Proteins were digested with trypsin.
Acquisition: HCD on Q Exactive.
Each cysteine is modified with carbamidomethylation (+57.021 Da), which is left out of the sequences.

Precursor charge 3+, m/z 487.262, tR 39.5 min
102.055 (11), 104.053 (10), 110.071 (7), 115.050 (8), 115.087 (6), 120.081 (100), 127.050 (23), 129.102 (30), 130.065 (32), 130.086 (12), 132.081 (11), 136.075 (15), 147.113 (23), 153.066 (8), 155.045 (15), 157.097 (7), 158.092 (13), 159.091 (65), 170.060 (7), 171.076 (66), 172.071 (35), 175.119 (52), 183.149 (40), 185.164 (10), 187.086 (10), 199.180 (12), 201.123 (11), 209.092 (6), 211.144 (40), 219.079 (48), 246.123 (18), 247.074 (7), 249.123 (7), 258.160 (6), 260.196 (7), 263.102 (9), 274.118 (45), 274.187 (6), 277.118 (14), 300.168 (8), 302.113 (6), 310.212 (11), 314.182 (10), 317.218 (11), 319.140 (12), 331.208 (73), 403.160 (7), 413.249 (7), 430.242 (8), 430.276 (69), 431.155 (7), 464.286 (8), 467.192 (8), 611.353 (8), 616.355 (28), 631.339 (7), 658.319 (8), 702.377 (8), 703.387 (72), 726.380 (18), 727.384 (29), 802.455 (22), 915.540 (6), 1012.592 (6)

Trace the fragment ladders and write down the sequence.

With a charge of 3+, the precursor at m/z 487.262 amounts to 1458.764 Da as a neutral molecule.

y-ion series, C-terminus onward, starting at 19.018 (water plus a proton):
y1 175.119: +156.101 = R
y2 274.187: +99.068 = V
y3 331.208: +57.021 = G
y4 430.276: +99.068 = V
y5 616.355: +186.079 = W
y6 703.387: +87.032 = S
y7 802.455: +99.068 = V
y8 915.540: +113.085 = L/I
y9 1012.592: +97.052 = P
The whole peptide (MH+) lies 447.18 above the last y ion, matching a gap of unknown composition

b ions, from the N-terminus, starting at a proton (1.007):
b2 172.071: +171.064 = possibly G + N (order not shown)
b3 319.140: +147.069 = F
b(n) 658.319: +339.179 = a gap of unknown composition

Across the two ladders, b 319.140 to the complement of y 1012.592: 129.05 = E

What the steps support is <gap 171.064>FEPLVSWVGVR; they leave the rest open. I and L are not distinguished.

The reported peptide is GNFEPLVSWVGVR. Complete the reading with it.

GN weighs 171.064, for the gap of 171.064.
Calculated mass 1458.762 Da; observed 1458.764 Da.

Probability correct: 0.99
Labelled peaks:
* 120.081 = imm(F)
* 331.208 = y3+
* 703.387 = y6+
* 430.276 = y4+
* 159.091 = imm(W)
* 175.119 = y1+
* 274.118 = int. SW
* 211.144 = int. PL
* 183.149 = int. PL-CO
* 172.071 = b2+
* 129.102 = int. VG-CO
* 616.355 = y5+
* 802.455 = y7+
* 246.123 = int. SW-CO
* 155.045 = b2-NH3+
* 277.118 = int. FE
* 158.092 = y1-NH3+
* 319.140 = b3+
* 310.212 = int. PLV
* 102.055 = imm(E)
* 314.182 = y3-NH3+
* 658.319 = b6+
* 300.168 = y5-NH3++
* 430.242 = y11+++
* 249.123 = int. FE-CO
* 413.249 = y4-NH3+
* 431.155 = b4-NH3+
* 157.097 = int. VG
* 302.113 = b3-NH3+
* 915.540 = y8+
* 1012.592 = y9+
* 274.187 = y2+
Probably co-isolated: DMDFFGIK, charge 2, m/z 486.73; its peaks: y1+ 147.113, b2+ 247.074, y2+ 260.196, y3+ 317.218, y4+ 464.286, y5+ 611.353, y6+ 726.380